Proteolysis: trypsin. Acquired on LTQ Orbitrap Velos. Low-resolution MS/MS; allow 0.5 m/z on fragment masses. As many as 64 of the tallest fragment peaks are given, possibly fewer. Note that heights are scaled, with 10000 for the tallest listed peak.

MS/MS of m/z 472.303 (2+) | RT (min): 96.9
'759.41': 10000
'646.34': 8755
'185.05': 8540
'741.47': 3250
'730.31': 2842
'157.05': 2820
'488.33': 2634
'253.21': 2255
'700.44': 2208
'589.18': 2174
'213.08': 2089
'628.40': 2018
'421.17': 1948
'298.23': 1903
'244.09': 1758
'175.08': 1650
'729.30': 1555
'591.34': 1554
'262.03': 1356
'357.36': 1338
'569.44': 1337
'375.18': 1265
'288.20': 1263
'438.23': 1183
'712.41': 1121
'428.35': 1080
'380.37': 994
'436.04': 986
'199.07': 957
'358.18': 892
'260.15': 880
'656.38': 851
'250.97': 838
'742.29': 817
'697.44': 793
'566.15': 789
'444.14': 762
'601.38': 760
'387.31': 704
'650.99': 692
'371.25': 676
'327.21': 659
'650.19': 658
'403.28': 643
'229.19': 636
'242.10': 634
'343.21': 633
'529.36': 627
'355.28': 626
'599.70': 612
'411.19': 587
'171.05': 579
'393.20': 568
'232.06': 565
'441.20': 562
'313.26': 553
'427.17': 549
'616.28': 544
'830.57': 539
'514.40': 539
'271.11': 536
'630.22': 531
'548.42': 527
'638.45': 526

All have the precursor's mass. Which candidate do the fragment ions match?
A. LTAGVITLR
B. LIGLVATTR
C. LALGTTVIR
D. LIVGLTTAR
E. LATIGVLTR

C.

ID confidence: 0.99
Annotated peaks: {"157.05": "a2+ or y1-H2O+", "175.08": "y1+", "185.05": "b2+", "271.11": "y2-NH3+", "288.20": "y2+", "298.23": "b3+", "327.21": "a4+", "355.28": "b4+", "380.37": "y7++", "387.31": "y3+", "438.23": "b5-H2O+", "488.33": "y4+", "589.18": "y5+", "628.40": "a7+ or y6-H2O+", "638.45": "b7-H2O+", "646.34": "y6+", "656.38": "b7+", "741.47": "a8+ or y7-H2O+", "759.41": "y7+", "830.57": "y8+"}